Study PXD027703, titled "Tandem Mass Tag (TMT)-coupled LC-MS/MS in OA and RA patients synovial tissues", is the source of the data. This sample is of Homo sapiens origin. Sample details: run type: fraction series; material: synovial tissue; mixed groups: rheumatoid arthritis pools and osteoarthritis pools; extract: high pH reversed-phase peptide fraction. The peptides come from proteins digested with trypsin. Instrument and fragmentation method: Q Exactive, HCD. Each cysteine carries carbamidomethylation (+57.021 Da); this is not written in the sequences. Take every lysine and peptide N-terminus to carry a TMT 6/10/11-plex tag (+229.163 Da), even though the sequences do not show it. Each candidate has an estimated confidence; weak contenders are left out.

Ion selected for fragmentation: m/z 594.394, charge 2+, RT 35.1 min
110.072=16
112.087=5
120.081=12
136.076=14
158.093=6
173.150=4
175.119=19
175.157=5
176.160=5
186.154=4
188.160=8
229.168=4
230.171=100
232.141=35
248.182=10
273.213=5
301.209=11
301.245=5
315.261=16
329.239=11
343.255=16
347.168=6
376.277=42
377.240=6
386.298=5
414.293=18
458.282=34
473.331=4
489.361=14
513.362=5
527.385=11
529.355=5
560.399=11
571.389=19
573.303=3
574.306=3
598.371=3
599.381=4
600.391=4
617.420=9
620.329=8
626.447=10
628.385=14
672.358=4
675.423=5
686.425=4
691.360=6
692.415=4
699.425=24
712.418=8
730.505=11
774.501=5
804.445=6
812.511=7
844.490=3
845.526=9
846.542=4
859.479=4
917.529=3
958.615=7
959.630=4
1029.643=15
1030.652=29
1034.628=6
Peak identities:
ion	m/z
cleaved tag	230.17
a1	273.21
b1	301.21
y1	376.28
a2	386.30
b2	414.29
y2	489.36
b3	513.36
y3	560.40
a4	600.39
b4	628.39
y4	675.42
b5	699.43
y5	774.50
b6	812.51
Peptide call: ALVDALK
Chance of being right: 95%
Modifications: only the fixed ones; Bonds covered: 6 of 6